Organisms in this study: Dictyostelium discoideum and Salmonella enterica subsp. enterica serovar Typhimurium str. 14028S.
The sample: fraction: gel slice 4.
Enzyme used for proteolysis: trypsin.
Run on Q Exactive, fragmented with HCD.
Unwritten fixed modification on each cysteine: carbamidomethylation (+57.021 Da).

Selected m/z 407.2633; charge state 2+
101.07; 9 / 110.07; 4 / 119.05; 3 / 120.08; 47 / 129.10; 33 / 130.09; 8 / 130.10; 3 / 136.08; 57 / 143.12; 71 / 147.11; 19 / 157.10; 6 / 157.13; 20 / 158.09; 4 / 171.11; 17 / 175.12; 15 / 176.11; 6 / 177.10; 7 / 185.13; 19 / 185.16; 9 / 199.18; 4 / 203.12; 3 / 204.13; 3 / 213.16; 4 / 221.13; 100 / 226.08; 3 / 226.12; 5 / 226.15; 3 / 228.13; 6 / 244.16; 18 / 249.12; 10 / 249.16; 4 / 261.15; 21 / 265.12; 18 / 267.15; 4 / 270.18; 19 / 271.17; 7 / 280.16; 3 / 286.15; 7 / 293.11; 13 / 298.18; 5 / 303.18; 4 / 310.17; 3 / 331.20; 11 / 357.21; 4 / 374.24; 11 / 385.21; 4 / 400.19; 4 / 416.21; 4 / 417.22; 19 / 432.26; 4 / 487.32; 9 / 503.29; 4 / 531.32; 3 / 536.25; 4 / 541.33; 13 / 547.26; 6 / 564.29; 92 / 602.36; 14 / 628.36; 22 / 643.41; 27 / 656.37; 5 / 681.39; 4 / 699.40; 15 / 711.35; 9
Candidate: AVGVIINK - high
Monoisotopic mass: 812.5120 Da
Share of listed intensity explained: 29%
Bonds covered: 6 of 7
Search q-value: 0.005
Species: Dictyostelium discoideum
Measured neutral mass: 812.512 Da
Order taken from the database: A1-V2
Labelled peaks: 129.10 -> y1-H2O, 130.09 -> y1-NH3, 143.12 -> a2, 147.11 -> y1, 171.11 -> b2, 228.13 -> b3, 244.16 -> y4 2+, 261.15 -> y2, 270.18 -> internal GVI, 357.21 -> y3-NH3, 374.24 -> y3, 487.32 -> y4, 643.41 -> y6